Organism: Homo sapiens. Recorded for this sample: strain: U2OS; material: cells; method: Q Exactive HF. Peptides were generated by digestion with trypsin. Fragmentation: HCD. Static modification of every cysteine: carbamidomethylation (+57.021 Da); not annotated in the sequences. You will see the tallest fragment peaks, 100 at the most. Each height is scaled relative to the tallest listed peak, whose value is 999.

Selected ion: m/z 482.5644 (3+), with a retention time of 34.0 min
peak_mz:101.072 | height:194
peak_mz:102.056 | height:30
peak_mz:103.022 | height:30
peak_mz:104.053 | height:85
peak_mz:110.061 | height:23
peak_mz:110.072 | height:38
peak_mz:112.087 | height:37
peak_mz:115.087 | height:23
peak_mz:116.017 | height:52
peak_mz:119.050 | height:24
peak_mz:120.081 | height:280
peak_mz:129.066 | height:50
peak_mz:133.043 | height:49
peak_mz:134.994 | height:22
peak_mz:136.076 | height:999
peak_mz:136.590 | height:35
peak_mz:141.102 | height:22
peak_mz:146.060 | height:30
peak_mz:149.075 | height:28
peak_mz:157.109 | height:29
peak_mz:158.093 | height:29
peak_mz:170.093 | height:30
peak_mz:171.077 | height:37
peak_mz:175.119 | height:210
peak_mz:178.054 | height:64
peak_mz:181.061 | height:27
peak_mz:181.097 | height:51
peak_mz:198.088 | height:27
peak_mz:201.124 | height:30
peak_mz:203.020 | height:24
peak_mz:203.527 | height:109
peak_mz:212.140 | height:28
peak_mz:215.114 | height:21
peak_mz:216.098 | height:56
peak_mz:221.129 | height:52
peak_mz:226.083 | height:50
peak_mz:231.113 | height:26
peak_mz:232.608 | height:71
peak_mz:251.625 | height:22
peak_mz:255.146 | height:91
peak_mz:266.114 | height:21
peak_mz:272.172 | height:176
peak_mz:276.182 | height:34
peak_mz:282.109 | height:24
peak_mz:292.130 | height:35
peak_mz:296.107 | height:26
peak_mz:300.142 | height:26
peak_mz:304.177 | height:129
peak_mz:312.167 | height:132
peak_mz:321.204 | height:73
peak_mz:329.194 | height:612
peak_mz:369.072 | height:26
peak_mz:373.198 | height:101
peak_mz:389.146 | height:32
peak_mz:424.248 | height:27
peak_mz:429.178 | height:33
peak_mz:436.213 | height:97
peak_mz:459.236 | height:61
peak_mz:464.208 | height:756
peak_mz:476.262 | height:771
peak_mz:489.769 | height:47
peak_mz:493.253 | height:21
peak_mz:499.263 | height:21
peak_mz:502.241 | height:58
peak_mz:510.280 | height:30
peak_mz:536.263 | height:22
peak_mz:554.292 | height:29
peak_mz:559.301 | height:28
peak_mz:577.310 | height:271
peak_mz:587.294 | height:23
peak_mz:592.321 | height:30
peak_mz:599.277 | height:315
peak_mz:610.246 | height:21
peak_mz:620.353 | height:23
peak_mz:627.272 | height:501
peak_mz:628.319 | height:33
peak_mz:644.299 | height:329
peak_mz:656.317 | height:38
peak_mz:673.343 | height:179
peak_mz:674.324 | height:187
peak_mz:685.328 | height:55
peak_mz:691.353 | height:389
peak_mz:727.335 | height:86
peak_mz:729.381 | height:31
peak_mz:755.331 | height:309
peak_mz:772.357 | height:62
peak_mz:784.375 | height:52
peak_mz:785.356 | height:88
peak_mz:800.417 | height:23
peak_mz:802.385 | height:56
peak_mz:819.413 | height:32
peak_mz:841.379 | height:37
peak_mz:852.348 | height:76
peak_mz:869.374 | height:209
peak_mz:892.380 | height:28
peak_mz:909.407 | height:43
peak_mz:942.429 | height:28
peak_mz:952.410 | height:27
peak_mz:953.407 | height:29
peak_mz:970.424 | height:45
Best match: RFCYQNTFGPR
Conf.: confident
PTMs: only the fixed ones
Calculated mass: 1444.6670 Da
Matched intensity: 76%
Bonds covered: 9 of 10
Protein match: Zinc finger protein with KRAB and SCAN domains 1 (ZKSCAN1, P17029)
Protein positions: 61-71
Precursor neutral mass: 1444.671 Da
Peak annotations: 136.076: immonium Y | 476.262: y4 | 464.208: b3 | 329.194: y3 | 627.272: b4 | 691.353: y6 | 599.277: a4 | 755.331: b5 | 120.081: immonium F | 577.310: y5 | 175.119: y1 | 869.374: b6 | 101.072: immonium Q | 674.324: y6-NH3 | 673.343: y6-H2O | 272.172: y2 | 312.167: y3-NH3 | 304.177: b2 | 436.213: a3 | 255.146: y2-NH3 | 727.335: a5 | 852.348: b6-NH3 | 232.608: b3(2+) | 459.236: y4-NH3 | 802.385: y7-NH3 | 216.098: int(NT) | 133.043: immonium C(cam) | 970.424: b7 | 112.087: immonium R-NH3 | 841.379: a6 | 292.130: int(YQ) | 136.590: y2(2+) | 276.182: a2 | 819.413: y7 | 157.109: y1-H2O | 158.093: y1-NH3 | 953.407: b7-H2O M+1 | 942.429: a7 | 559.301: y5-H2O | 952.410: b7-H2O | 198.088: int(NT-H2O) | 610.246: b4-NH3